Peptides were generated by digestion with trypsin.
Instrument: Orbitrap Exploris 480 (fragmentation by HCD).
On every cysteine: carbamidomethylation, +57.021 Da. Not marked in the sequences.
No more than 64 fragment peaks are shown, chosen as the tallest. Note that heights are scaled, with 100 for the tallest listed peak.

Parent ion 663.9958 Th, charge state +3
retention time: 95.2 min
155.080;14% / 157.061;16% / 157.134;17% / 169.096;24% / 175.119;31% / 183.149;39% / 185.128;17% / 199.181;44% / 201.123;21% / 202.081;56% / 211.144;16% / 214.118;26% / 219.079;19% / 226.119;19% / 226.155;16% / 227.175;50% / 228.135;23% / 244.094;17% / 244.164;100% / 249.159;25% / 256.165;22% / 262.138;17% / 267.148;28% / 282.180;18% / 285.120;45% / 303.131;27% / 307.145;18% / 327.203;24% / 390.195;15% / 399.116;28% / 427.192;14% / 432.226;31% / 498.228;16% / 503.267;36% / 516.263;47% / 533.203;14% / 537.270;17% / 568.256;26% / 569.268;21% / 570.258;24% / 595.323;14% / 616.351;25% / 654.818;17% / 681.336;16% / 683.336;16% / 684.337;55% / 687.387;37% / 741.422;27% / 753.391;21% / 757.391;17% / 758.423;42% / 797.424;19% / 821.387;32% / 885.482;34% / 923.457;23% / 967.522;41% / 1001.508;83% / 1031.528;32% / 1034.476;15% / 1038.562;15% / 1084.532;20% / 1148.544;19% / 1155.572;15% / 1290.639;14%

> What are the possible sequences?
SNTAAAALAAM[Oxidation]GGEAALAGMPK
Match probability: 99%

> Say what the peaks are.
244.16 y2
1001.51 y11
202.08 b2
285.12 b3-18
758.42 y8
687.39 y7
503.27 y5
432.23 y4
303.13 b3
214.12 AAA internal
616.35 y6
570.26 b7-17
327.20 AAAL internal
256.17 AAL internal
753.39 b9-18
569.27 b7-18
1148.54 y12
244.09 GGE internal
226.16 y2-18
498.23 b6-18
683.34 b8-17
427.19 b5-18
1290.64 y14